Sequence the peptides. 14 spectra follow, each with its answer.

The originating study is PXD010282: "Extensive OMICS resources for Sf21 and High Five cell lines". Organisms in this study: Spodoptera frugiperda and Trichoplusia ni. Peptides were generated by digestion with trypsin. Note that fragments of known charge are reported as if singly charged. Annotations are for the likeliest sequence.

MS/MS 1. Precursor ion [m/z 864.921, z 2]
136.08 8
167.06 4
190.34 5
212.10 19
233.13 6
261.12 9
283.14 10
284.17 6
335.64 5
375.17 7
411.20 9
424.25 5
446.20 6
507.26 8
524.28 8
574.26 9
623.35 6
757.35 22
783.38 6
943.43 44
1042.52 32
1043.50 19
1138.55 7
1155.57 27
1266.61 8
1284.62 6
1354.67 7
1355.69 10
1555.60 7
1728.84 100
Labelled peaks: 284.17 [y2 +HK], 757.35 [y6], 943.43 [y7 +W], 1155.57 [y9 +LV], 1354.67 [y11 +AQ], 783.38 [y13^2+ +PN], 261.12 [b2 +YP], 375.17 [b3 +N], 446.20 [b4 +A], 574.26 [b5 +Q], 1138.55 [y9-NH3], 1266.61 [y10-NH3], 233.13 [a2], 1728.84 [precursor], 212.10 [int(PN)], 283.14 [int(PNA)], 411.20 [int(PNAQ)], 524.28 [int(PNAQL)], 623.35 [int(PNAQLV)], 136.08 [imm(Y)]
Likeliest peptide: YPNAQLVWSQEEHK, high

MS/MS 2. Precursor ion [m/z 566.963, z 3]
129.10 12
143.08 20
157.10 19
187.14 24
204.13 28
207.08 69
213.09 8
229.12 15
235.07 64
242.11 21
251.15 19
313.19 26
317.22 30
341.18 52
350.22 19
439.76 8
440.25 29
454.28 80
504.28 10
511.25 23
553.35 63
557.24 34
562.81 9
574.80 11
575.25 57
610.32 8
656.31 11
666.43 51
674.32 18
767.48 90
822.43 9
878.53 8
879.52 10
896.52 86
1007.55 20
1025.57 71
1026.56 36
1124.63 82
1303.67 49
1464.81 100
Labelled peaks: 204.13 [y2 +GK], 317.22 [y3 +I], 454.28 [y4 +H], 553.35 [y5 +V], 666.43 [y6 +L], 767.48 [y7 +T], 896.52 [y8 +E], 1025.57 [y9 +E], 1124.63 [y10 +V], 562.81 [y10^2+], 1464.81 [y14], 235.07 [b2 +M(ox)S], 575.25 [b6], 674.32 [b7 +V], 129.10 [y1-H2O], 439.76 [y8-H2O^2+], 440.25 [y8-NH3^2+], 1007.55 [y9-H2O], 504.28 [y9-H2O^2+], 511.25 [b6-CH4SO], 557.24 [b6-H2O], 610.32 [b7-CH4SO], 656.31 [b7-H2O], 207.08 [a2], 157.10 [int(GV)], 229.12 [int(VE)], 242.11 [int(PSG)], 251.15 [int(HI)], 341.18 [int(PSGV)], 350.22 [int(LVH)]
Likeliest peptide: M(ox)SPSGVVEETLVHIGK, high

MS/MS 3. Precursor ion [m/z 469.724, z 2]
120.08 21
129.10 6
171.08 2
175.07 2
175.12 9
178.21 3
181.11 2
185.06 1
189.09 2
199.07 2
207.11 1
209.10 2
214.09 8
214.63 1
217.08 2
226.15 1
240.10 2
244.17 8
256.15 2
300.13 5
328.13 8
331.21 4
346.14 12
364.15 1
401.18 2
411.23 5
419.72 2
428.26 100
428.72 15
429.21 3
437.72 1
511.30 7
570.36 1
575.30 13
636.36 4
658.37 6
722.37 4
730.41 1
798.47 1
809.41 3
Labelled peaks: 175.12 [y1 +R], 331.21 [y3 +GV], 428.26 [y4 +P], 214.63 [y4^2+], 575.30 [y5 +M(ox)], 722.37 [y6 +F], 809.41 [y7 +S], 217.08 [b2 +ES], 364.15 [b3 +F], 411.23 [y4-NH3], 511.30 [y5-CH4SO], 658.37 [y6-CH4SO], 199.07 [b2-H2O], 346.14 [b3-H2O], 189.09 [a2], 437.72 [precursor-CH4SO^2+], 120.08 [imm(F)]
Likeliest peptide: ESFM(ox)PGVR, high

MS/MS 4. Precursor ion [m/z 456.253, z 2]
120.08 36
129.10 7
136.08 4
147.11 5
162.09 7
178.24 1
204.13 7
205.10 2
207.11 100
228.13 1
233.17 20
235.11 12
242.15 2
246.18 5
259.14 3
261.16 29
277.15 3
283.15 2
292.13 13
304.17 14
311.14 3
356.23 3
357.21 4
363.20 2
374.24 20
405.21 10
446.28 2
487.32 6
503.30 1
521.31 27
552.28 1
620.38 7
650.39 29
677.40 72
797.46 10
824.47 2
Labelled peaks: 147.11 [y1 +K], 204.13 [y2 +G], 261.16 [y3 +G], 374.24 [y4 +L], 521.31 [y5 +F], 620.38 [y6 +V], 677.40 [y7 +G], 824.47 [y8 +F], 235.11 [b2 +SF], 292.13 [b3 +G], 129.10 [y1-H2O], 356.23 [y4-H2O], 357.21 [y4-NH3], 207.11 [a2], 205.10 [int(FG)], 228.13 [int(LGG)], 304.17 [int(FGV)], 120.08 [imm(F)]
Likeliest peptide: SFGVFLGGK, high

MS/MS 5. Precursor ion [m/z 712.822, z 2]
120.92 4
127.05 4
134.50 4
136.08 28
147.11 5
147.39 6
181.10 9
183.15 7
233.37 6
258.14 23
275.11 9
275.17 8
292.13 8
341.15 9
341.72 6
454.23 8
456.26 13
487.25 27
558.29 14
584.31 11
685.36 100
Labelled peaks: 147.11 [y1 +K], 275.17 [y2 +Q], 487.25 [y4 +PD], 558.29 [y5 +A], 292.13 [b2 +YQ], 258.14 [y2-NH3], 275.11 [b2-NH3], 341.15 [int(PDQ)], 136.08 [imm(Y)]
Likeliest peptide: YQEEM(ox)GIAPDQK, fairly high

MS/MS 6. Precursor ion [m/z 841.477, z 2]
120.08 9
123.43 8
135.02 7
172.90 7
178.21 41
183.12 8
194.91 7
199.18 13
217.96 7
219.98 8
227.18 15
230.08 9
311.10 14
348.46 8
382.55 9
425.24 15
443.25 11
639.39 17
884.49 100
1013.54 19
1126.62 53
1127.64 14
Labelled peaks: 884.49 [y8], 1013.54 [y9 +E], 1126.62 [y10 +L], 227.18 [b2 +II], 443.25 [b4 +ES], 425.24 [b4-H2O], 199.18 [a2]
Likeliest peptide: IIESILEPVAQQVSR, fairly high

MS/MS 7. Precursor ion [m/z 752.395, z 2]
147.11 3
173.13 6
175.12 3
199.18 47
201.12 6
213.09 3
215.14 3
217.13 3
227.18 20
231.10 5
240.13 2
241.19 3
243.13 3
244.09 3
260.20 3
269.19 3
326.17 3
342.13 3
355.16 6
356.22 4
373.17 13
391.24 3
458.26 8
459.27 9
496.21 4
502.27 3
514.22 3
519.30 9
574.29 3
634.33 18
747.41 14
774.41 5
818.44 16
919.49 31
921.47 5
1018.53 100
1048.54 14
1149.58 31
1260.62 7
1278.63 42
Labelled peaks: 175.12 [y1 +R], 459.27 [y4 +AVN], 574.29 [y5 +D], 774.41 [y7 +TV], 921.47 [y8 +F], 1018.53 [y9 +P], 201.12 [b2 +SL], 373.17 [b4 +DG], 355.16 [b4-H2O], 173.13 [a2]
Likeliest peptide: SLDGIPFTVDAVNR, high

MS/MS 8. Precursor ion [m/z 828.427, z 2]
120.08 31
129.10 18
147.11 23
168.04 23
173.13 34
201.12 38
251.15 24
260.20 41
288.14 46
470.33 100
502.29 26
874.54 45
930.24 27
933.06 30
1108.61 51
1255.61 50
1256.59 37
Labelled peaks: 147.11 [y1 +K], 260.20 [y2 +I], 470.33 [y4 +PI], 874.54 [y8], 1108.61 [y10 +SM(ox)], 129.10 [y1-H2O], 502.29 [y9-H2O^2+], 173.13 [int(LS-CO)], 201.12 [int(LS)], 120.08 [imm(F)]
Likeliest peptide: ASGGFQSM(ox)GLSFPIIK, fairly high

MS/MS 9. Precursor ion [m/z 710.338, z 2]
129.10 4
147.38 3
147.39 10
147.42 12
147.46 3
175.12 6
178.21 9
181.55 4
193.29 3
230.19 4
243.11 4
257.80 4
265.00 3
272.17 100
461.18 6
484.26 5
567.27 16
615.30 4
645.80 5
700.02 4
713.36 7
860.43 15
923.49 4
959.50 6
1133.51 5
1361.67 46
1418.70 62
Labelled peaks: 175.12 [y1 +R], 272.17 [y2 +P], 484.26 [y4 +PD], 860.43 [y7 +QTF], 959.50 [y8 +V], 461.18 [b4]
Likeliest peptide: MSQNVQTFPDPR, fairly high

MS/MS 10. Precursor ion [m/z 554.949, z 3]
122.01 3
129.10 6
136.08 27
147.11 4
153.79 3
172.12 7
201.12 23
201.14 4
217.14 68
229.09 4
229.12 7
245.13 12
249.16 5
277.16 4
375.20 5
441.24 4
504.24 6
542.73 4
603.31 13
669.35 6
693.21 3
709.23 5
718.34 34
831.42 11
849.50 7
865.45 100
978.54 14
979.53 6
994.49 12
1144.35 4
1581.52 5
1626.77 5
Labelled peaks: 147.11 [y1 +K], 375.20 [y3 +NN], 504.24 [y4 +E], 603.31 [y5 +V], 718.34 [y6 +D], 831.42 [y7 +L], 994.49 [y8 +Y], 229.12 [b2 +DL], 669.35 [b6], 129.10 [y1-H2O], 201.12 [a2], 136.08 [imm(Y)]
Likeliest peptide: DLVNNIYLDVENNK, high

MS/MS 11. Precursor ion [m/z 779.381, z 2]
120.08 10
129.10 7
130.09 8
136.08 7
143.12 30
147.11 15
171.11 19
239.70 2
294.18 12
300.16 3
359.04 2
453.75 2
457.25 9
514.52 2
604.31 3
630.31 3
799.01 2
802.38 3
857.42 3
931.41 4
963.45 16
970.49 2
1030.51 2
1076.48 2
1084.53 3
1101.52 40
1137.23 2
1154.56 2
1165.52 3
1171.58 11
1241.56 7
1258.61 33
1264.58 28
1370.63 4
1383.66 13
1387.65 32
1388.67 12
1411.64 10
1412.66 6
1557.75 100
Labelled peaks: 147.11 [y1 +K], 294.18 [y2 +F], 457.25 [y3 +Y], 857.42 [y6 +RED], 970.49 [y7 +L], 1084.53 [y8 +N], 1171.58 [y9 +S], 1258.61 [y10 +S], 1387.65 [y11 +E], 171.11 [b2 +AV], 300.16 [b3 +E], 1101.52 [b10], 1264.58 [b11 +Y], 1411.64 [b12 +F], 129.10 [y1-H2O], 130.09 [y1-NH3], 1154.56 [y9-NH3], 1241.56 [y10-NH3], 1370.63 [y11-NH3], 143.12 [a2], 1383.66 [a12], 1557.75 [precursor], 120.08 [imm(F)], 136.08 [imm(Y)]
Likeliest peptide: AVESSNLREDYFK, high

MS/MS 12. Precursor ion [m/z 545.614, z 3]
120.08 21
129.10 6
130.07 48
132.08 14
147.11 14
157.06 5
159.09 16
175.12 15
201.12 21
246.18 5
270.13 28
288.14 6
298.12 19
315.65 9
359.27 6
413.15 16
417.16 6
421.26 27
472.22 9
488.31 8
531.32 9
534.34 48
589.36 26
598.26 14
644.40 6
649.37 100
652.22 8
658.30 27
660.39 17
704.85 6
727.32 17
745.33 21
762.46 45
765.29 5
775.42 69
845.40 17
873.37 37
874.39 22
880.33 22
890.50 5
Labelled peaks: 175.12 [y1 +R], 421.26 [y3 +FV], 534.34 [y4 +L], 649.37 [y5 +D], 762.46 [y6 +L], 890.50 [y7 +Q], 472.22 [b4], 658.30 [b5 +W], 745.33 [b6 +S], 873.37 [b7 +Q], 727.32 [b6-H2O], 845.40 [a7], 120.08 [imm(F)], 159.09 [imm(W)]
Likeliest peptide: ERGEWSQLDLFVR, high

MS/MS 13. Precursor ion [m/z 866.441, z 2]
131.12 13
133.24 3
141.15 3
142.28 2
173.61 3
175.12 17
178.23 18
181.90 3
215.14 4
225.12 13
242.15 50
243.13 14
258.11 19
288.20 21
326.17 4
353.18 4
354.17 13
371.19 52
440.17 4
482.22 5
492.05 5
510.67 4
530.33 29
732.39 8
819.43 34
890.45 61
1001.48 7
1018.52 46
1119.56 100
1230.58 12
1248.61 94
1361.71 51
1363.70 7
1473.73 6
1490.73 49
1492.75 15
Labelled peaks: 175.12 [y1 +R], 288.20 [y2 +L], 530.33 [y4 +LE], 732.39 [y6 +SD], 819.43 [y7 +S], 890.45 [y8 +A], 1018.52 [y9 +Q], 1119.56 [y10 +T], 1248.61 [y11 +E], 1361.71 [y12 +L], 1490.73 [y13 +E], 242.15 [b2 +IQ], 371.19 [b3 +E], 1001.48 [y9-NH3], 1230.58 [y11-H2O], 225.12 [b2-NH3], 353.18 [b3-H2O], 354.17 [b3-NH3], 215.14 [int(EL-CO)], 243.13 [int(EL)], 258.11 [int(QE)]
Likeliest peptide: IQELETQASSDLELR, high

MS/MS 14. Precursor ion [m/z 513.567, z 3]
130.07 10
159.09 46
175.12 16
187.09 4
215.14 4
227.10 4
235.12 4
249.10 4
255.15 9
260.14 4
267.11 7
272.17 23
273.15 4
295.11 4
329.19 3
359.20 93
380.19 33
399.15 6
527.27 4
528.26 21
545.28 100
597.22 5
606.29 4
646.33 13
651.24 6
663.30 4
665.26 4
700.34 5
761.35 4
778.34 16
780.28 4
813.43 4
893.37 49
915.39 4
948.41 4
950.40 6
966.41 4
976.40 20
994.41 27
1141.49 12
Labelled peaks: 175.12 [y1 +R], 272.17 [y2 +P], 359.20 [y3 +S], 545.28 [y4 +W], 273.15 [y4^2+], 646.33 [y5 +T], 761.35 [y6 +D], 380.19 [b3 +IEH], 606.29 [b5 +PE], 778.34 [b7 +GD], 893.37 [b8 +D], 994.41 [b9 +T], 255.15 [y2-NH3], 527.27 [y4-H2O], 528.26 [y4-NH3], 1141.49 [y10-H2O], 976.40 [b9-H2O], 215.14 [a2], 966.41 [a9], 227.10 [int(PE)], 235.12 [int(HP)], 249.10 [int(EH-H2O)], 267.11 [int(EH)], 399.15 [int(PEGD)], 159.09 [imm(W)]
Likeliest peptide: IEHPEGDDTWSPR, high